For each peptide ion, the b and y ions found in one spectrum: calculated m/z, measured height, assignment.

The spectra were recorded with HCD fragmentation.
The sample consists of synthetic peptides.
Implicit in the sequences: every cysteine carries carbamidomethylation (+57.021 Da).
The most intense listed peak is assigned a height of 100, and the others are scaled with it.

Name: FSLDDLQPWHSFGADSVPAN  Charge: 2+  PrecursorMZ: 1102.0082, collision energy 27
mass 301.15 int 100 annotation y3
mass 1902.87 int 17 annotation b17
mass 1384.63 int 7 annotation y13
mass 819.39 int 5 annotation b7
mass 801.37 int 4 annotation b14^2
mass 204.10 int 4 annotation y2
mass 902.40 int 3 annotation b16^2
mass 1102.52 int 3 annotation b9
mass 1239.58 int 3 annotation b10
mass 400.22 int 3 annotation y4
mass 858.89 int 3 annotation b15^2
mass 691.33 int 3 annotation b6
mass 673.32 int 2 annotation y7
mass 951.94 int 2 annotation b17^2
mass 1716.77 int 2 annotation b15
mass 1803.80 int 2 annotation b16
mass 1326.61 int 2 annotation b11
mass 1473.68 int 2 annotation b12
mass 578.25 int 2 annotation b5
mass 463.22 int 2 annotation b4
mass 133.06 int 2 annotation y1
mass 1601.74 int 1 annotation b14
mass 235.11 int 1 annotation b2
mass 1530.70 int 1 annotation b13
mass 765.85 int 1 annotation b13^2
mass 730.34 int 1 annotation y8

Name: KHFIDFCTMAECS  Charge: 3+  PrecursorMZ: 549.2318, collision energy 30
mass 106.05 int 100 annotation y1
mass 266.08 int 45 annotation y2
mass 626.29 int 35 annotation b10^2
mass 690.81 int 23 annotation b11^2
mass 590.77 int 20 annotation b9^2
mass 525.25 int 19 annotation b8^2
mass 641.34 int 11 annotation b5
mass 526.31 int 11 annotation b4
mass 394.71 int 10 annotation b6^2
mass 1049.49 int 8 annotation b8
mass 788.41 int 8 annotation b6
mass 413.23 int 8 annotation b3
mass 474.72 int 7 annotation b7^2
mass 1251.56 int 6 annotation b10
mass 1180.53 int 6 annotation b9

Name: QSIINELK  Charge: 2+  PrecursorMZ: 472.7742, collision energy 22
mass 503.28 int 100 annotation y4
mass 616.37 int 72 annotation y5
mass 729.45 int 27 annotation y6
mass 260.20 int 21 annotation y2
mass 389.24 int 14 annotation y3
mass 147.11 int 14 annotation y1
mass 365.23 int 14 annotation y6^2
mass 816.48 int 12 annotation y7
mass 216.10 int 12 annotation b2
mass 308.69 int 6 annotation y5^2
mass 329.18 int 5 annotation b3
mass 685.35 int 2 annotation b6
mass 408.74 int 2 annotation y7^2
mass 442.27 int 1 annotation b4

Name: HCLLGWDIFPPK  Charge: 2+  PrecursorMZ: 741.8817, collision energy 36
mass 341.22 int 100 annotation y3
mass 244.17 int 42 annotation y2
mass 298.10 int 33 annotation b2
mass 882.39 int 28 annotation b7
mass 995.48 int 14 annotation b8
mass 411.18 int 13 annotation b3
mass 524.26 int 11 annotation b4
mass 147.11 int 9 annotation y1
mass 488.29 int 8 annotation y4
mass 1142.55 int 6 annotation b9
mass 581.29 int 5 annotation b5
mass 767.37 int 4 annotation b6
mass 959.50 int 3 annotation y8
mass 1072.58 int 3 annotation y9
mass 1185.67 int 2 annotation y10
mass 716.40 int 2 annotation y6
mass 601.37 int 1 annotation y5
mass 384.19 int 1 annotation b6^2
mass 1345.70 int 1 annotation y11

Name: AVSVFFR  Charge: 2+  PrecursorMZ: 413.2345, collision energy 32
mass 655.36 int 100 annotation y5
mass 469.26 int 25 annotation y3
mass 171.11 int 19 annotation b2
mass 175.12 int 15 annotation y1
mass 568.32 int 10 annotation y4
mass 258.14 int 5 annotation b3
mass 322.19 int 5 annotation y2
mass 754.42 int 3 annotation y6

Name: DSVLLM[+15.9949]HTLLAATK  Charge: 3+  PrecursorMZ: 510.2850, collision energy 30
mass 614.36 int 100 annotation y11^2
mass 557.82 int 57 annotation y10^2
mass 663.89 int 38 annotation y12^2
mass 501.28 int 36 annotation y9^2
mass 147.11 int 26 annotation y1
mass 203.07 int 21 annotation b2
mass 854.51 int 15 annotation y8
mass 717.45 int 11 annotation y7
mass 427.76 int 10 annotation y8^2
mass 302.13 int 10 annotation b3
mass 248.16 int 9 annotation y2
mass 503.32 int 9 annotation y5
mass 390.23 int 8 annotation y4
mass 319.20 int 5 annotation y3
mass 641.35 int 5 annotation b12^2
mass 707.41 int 4 annotation y13^2
mass 616.40 int 4 annotation y6
mass 1001.54 int 3 annotation y9
mass 415.22 int 2 annotation b4

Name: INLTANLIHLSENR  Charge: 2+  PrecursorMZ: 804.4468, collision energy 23
mass 755.38 int 100 annotation y6
mass 690.88 int 63 annotation y12^2
mass 868.46 int 60 annotation y7
mass 1095.59 int 53 annotation y9
mass 505.24 int 45 annotation y4
mass 618.32 int 42 annotation y5
mass 747.90 int 38 annotation y13^2
mass 1166.63 int 38 annotation y10
mass 634.34 int 36 annotation y11^2
mass 1103.66 int 32 annotation b10
mass 289.16 int 32 annotation y2
mass 1267.68 int 30 annotation y11
mass 990.57 int 29 annotation b9
mass 228.13 int 26 annotation b2
mass 740.43 int 24 annotation b7
mass 853.51 int 21 annotation b8
mass 981.55 int 21 annotation y8
mass 341.22 int 20 annotation b3
mass 1319.73 int 17 annotation b12
mass 442.27 int 13 annotation b4
mass 583.82 int 12 annotation y10^2
mass 627.35 int 11 annotation b6
mass 513.30 int 10 annotation b5
mass 418.20 int 10 annotation y3
mass 1380.76 int 9 annotation y12
mass 175.12 int 9 annotation y1
mass 1190.69 int 8 annotation b11
mass 548.30 int 8 annotation y9^2
mass 1433.77 int 6 annotation b13

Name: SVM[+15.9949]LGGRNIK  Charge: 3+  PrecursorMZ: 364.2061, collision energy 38
mass 644.38 int 100 annotation y6
mass 147.11 int 41 annotation y1
mass 757.47 int 21 annotation y7
mass 187.11 int 18 annotation b2
mass 587.36 int 10 annotation y5
mass 260.20 int 9 annotation y2
mass 379.24 int 7 annotation y7^2
mass 322.70 int 6 annotation y6^2
mass 374.24 int 6 annotation y3
mass 294.18 int 5 annotation y5^2
mass 530.34 int 3 annotation y4
mass 334.14 int 3 annotation b3

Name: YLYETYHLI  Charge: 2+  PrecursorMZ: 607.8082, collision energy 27
mass 938.46 int 100 annotation y7
mass 277.15 int 41 annotation b2
mass 775.40 int 21 annotation y6
mass 382.24 int 20 annotation y3
mass 646.36 int 16 annotation y5
mass 1051.55 int 14 annotation y8
mass 132.10 int 10 annotation y1

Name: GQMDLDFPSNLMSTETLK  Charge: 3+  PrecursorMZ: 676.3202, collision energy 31
mass 186.09 int 100 annotation b2
mass 678.37 int 32 annotation y6
mass 809.41 int 31 annotation y7
mass 1220.62 int 23 annotation y11
mass 807.33 int 17 annotation b7
mass 610.81 int 15 annotation y11^2
mass 147.11 int 12 annotation y1
mass 361.24 int 10 annotation y3
mass 684.35 int 8 annotation y12^2
mass 922.49 int 7 annotation y8
mass 1123.57 int 7 annotation y10
mass 432.15 int 7 annotation b4

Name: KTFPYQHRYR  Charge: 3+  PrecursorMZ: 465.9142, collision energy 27
mass 634.32 int 100 annotation y9^2
mass 583.80 int 53 annotation y8^2
mass 510.26 int 35 annotation y7^2
mass 461.74 int 2 annotation y6^2
mass 175.12 int 1 annotation y1
mass 230.15 int 1 annotation b2
mass 1019.52 int 1 annotation y7
mass 338.18 int 1 annotation y2
mass 377.22 int 1 annotation b3
mass 316.17 int 1 annotation y4^2
mass 611.31 int 1 annotation b9^2
mass 380.20 int 1 annotation y5^2
mass 759.40 int 1 annotation y5